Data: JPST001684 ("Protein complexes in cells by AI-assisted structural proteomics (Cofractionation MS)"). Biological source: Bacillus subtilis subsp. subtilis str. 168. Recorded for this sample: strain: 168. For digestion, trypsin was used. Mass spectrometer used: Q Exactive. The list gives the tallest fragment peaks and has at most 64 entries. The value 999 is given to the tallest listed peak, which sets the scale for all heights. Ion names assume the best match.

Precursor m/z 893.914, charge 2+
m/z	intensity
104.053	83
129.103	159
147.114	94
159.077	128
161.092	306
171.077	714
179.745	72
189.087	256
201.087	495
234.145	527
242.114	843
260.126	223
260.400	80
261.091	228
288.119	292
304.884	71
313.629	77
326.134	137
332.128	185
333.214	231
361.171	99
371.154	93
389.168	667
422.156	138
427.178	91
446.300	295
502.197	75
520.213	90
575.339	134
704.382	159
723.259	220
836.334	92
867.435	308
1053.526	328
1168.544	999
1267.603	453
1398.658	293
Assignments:
ion	m/z
y1+ +K	147.114
y2+ +S	234.145
y3+ +V	333.214
y4+ +L	446.300
y5+ +E	575.339
y6+ +E	704.382
y7+ +Y	867.435
y8+ +W	1053.526
y9+ +D	1168.544
y10+ +V	1267.603
y11+ +M	1398.658
b2+ +TS	189.087
b3+ +A	260.126
b4+ +E	389.168
b5+ +M	520.213
y1-H2O+	129.103
b2-H2O+	171.077
b3-H2O+	242.114
b4-H2O+	371.154
b5-H2O+	502.197
a2+	161.092
a4+	361.171
internal SA	159.077
internal AE	201.087
internal EM	261.091
internal SAE	288.119
internal AEM	332.128
internal YEE	422.156
imm. M	104.053
Candidate: TSAEMVDWYEELVSK (prob. 99%)
Modifications: none
Molecular formula: C79H119N17O28S
Theoretical neutral mass: 1785.8131 Da
Intensity explained: 91%
Backbone bonds with an ion: 13 of 14
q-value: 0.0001
Source protein: Enolase (eno, P37869)
Organism: Bacillus subtilis
Order taken from the database: T1-S2